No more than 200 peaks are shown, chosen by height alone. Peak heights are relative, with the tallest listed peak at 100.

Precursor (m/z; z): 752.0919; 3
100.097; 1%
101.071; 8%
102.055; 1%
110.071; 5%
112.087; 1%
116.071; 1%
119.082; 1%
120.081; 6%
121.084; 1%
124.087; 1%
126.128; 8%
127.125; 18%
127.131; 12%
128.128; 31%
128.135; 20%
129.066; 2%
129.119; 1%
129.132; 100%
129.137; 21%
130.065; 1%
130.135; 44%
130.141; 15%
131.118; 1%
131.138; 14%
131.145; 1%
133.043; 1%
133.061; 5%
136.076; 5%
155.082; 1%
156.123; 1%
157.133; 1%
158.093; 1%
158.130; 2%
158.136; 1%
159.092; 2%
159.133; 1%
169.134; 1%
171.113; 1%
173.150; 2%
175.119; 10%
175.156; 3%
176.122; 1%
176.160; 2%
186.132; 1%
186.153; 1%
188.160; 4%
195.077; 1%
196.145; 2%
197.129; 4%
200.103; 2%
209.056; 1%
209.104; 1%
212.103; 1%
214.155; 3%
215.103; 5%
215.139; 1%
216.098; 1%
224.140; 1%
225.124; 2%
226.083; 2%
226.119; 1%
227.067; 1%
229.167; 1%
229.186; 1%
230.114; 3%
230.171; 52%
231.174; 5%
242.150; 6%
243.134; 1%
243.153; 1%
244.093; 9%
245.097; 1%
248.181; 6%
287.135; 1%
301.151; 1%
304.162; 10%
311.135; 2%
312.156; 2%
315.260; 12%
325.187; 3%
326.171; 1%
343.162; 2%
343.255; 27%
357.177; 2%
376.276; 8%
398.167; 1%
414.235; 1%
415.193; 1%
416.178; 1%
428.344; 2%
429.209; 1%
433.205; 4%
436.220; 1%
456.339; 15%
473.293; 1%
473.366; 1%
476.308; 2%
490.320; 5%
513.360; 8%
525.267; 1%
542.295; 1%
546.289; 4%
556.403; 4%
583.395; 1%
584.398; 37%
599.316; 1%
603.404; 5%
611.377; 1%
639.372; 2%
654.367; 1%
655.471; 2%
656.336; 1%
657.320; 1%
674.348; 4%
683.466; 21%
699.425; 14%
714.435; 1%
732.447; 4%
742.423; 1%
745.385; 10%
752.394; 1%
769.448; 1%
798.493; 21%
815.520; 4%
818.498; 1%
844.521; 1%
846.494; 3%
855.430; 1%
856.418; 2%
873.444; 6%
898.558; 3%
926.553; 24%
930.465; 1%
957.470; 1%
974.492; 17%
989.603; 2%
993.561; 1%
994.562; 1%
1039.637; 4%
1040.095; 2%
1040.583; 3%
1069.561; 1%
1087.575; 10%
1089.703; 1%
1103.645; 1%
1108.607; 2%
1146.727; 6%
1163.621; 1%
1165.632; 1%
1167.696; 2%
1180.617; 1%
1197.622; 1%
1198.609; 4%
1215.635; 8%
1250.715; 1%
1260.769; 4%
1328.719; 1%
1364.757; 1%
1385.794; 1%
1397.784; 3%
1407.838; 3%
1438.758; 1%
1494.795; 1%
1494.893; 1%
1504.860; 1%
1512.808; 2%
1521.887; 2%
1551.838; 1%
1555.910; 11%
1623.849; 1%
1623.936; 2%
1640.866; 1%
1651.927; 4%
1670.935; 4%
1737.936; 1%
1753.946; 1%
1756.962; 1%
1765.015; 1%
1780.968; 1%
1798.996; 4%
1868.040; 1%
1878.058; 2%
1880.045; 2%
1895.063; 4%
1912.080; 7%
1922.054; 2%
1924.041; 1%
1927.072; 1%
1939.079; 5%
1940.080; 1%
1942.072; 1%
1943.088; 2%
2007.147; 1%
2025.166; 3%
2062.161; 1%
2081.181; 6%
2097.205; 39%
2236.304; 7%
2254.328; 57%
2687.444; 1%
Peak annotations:
175.119	y1 +R
304.162	y2 +E
433.205	y3 +E
546.289	y4 +L
674.348	y5 +Q
745.385	y6 +A
873.444	y7 +Q
974.492	y8 +T
1087.575	y9 +L
1215.635	y10 +Q
1328.719	y11 +I
343.255	b1 +(tmt)-I
456.339	b2 +I
513.360	b3 +G
584.398	b4 +A
683.466	b5 +V
798.493	b6 +D
926.553	b7 +Q
1039.637	b8 +I
1167.696	b9 +Q
158.093	y1-17
287.135	y2-17
415.193	y3-18
416.178	y3-17
656.336	y5-18
657.320	y5-17
855.430	y7-18
856.418	y7-17
957.470	y8-17
1069.561	y9-18
1197.622	y10-18
1198.609	y10-17
599.316	y10-18^2
1438.758	y12-18
315.260	a1
428.344	a2
556.403	a4
655.471	a5
898.558	a7
129.066	internal-GA
171.113	internal-IG
197.129	internal-LT-18
200.103	internal-QA
212.103	internal-TQ-18
214.155	internal-QI-28
215.103	internal-VD
215.139	internal-LT
216.098	internal-DQ-28
225.124	internal-LE-18
230.114	internal-TQ
242.150	internal-QI
243.134	internal-LE
244.093	internal-DQ
301.151	internal-TQA
343.162	internal-VDQ
357.177	internal-DQI
414.235	internal-LTQA
429.209	internal-TQAQ
101.071	imm. Q
102.055	imm. E
112.087	imm. R-17
230.171	cleaved tag
126.128	reporter
127.125	reporter
127.131	reporter
128.128	reporter
128.135	reporter
129.132	reporter
129.137	reporter
130.135	reporter
130.141	reporter
131.138	reporter
131.145	reporter
176.122	y1 M+1
231.174	cleaved tag M+1
243.153	internal-QI M+1
245.097	internal-DQ M+1
Peptide matches:
* (tmt)-IIGAVDQIQLTQAQLEER, 0.99
Modified residues: a TMT 6/10/11-plex tag on the N-terminus; Matched intensity: 67%; Backbone bonds with an ion: 17 of 17; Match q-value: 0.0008; From protein: Caveolae-associated protein 1 (CAVIN1, Q6NZI2); Residues: 61-78; Neutral mass: 2253.254 Da; Order taken from the database: none

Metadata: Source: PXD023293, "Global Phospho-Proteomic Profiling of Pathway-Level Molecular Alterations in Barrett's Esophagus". Species: Homo sapiens. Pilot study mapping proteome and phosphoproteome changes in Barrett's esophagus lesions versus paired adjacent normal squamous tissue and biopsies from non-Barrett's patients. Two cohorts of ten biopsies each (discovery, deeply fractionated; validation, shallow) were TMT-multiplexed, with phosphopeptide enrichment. The sample: material: esophageal biopsy; multiplexed: Barrett's esophagus, paired adjacent normal and non-Barrett's control biopsies. Digestion was done with trypsin. Instrument for these spectra: Q Exactive HF-X. The peak lists were processed by MaxQuant, which moves fragments of known charge to their 1+ m/z.